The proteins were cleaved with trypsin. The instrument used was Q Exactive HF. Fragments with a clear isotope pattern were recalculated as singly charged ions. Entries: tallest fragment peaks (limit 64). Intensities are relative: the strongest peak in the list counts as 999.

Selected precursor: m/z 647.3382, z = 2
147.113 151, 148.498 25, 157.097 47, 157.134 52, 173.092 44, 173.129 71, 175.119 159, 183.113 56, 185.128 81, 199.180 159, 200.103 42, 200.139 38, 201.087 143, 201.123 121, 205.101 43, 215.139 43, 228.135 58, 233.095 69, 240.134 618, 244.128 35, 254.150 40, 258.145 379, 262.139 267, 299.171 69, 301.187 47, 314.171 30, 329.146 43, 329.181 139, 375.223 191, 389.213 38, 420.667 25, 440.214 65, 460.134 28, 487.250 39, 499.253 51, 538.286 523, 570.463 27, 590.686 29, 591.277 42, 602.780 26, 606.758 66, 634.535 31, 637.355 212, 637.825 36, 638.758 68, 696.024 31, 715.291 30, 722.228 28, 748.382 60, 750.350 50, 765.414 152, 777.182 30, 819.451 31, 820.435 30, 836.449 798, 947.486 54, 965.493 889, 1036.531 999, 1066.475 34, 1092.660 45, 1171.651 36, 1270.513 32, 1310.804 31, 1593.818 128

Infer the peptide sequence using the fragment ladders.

At charge 2+, a precursor m/z of 647.3382 gives a neutral mass of 1292.662 Da.

For the y series, read from the C-terminus and start from water plus a proton (19.018):
y1 147.113: +128.095 = K
y2 262.139: +115.026 = D
y3 375.223: +113.084 = L/I
y4 538.286: +163.063 = Y
y5 637.355: +99.069 = V
y6 765.414: +128.059 = Q
y7 836.449: +71.035 = A
y8 965.493: +129.044 = E
y9 1036.531: +71.038 = A
End of the y ladder to MH+: 257.14 = a gap that may be E + K, or R + T (this step gives no order)

From the N-terminus, the b series, with one proton (1.007) as its origin:
b(n) 258.145: +257.138 = a gap that may be E + K, or R + T (this step gives no order)
b(n) 329.181: +71.036 = A

That gives [257.138]AEAQVYLDK; these steps do not settle the rest. Any L could be I.

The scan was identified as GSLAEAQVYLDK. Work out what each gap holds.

The gap of 257.138 is GSL, calculated 257.138.
Peptide mass: 1292.661 Da (calculated).

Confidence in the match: 99%
Labelled peaks:
1036.531: y(9)
965.493: y(8)
836.449: y(7)
240.134: b(3)-H2O
538.286: y(4)
258.145: b(3)
262.139: y(2)
637.355: y(5)
375.223: y(3)
765.414: y(6)
147.113: y(1)
201.087: int AE
329.181: b(4)
201.123: int SL
185.128: int LA
173.129: int SL-CO
299.171: int AQV
440.214: b(5)-H2O
748.382: y(6)-NH3
228.135: int QV
183.113: int SL-H2O
947.486: y(8)-H2O
157.134: int LA-CO
301.187: a(4)
173.092: int AE-CO
329.146: int EAQ
200.103: int AQ
200.139: int QV-CO
244.128: y(2)-H2O
314.171: int LAE